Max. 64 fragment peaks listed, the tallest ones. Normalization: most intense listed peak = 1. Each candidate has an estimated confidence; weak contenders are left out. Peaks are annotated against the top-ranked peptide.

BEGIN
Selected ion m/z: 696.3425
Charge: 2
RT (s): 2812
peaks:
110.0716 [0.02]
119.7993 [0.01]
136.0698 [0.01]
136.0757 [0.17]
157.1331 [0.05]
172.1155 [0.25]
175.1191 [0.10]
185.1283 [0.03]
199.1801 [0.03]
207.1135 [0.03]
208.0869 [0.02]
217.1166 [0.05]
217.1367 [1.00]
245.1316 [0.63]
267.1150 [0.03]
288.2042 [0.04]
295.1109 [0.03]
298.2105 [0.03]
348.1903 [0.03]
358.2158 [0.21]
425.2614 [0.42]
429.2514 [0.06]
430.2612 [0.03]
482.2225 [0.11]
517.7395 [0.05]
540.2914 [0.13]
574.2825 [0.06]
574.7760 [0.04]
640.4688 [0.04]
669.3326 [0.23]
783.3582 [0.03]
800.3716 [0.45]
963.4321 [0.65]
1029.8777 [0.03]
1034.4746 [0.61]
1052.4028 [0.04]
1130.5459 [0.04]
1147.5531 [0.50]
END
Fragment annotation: 110.0716 (Imm-H); 136.0757 (Imm-Y); 157.1331 (int(LA-CO)); 175.1191 (y1); 185.1283 (int(LA)); 217.1367 (a2); 245.1316 (b2); 267.1150 (int(YM-CO)); 288.2042 (y2); 295.1109 (int(YM)); 298.2105 (int(ILA)); 348.1903 (int(LAY)); 358.2158 (b3); 425.2614 (y3); 429.2514 (b4); 482.2225 (y7++); 517.7395 (y8++); 540.2914 (y4); 574.2825 (y9++); 669.3326 (y5); 800.3716 (y6); 963.4321 (y7); 1034.4746 (y8); 1147.5531 (y9)
Candidate: MILAYMEDHLR
Estimated confidence: almost certain, 99%
Mods: none
Theoretical neutral mass: 1390.6737 Da
Precursor mass error: -2.4 ppm
Explained intensity: 90%
Protein match: Receptor-type tyrosine-protein phosphatase-like N (PTPRN, Q16849)
Protein positions: 694-704
Species: Homo sapiens
Order not fixed by the main ion series: M1-I2

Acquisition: Sample origin: Homo sapiens. For these spectra the fragmentation method was HCD.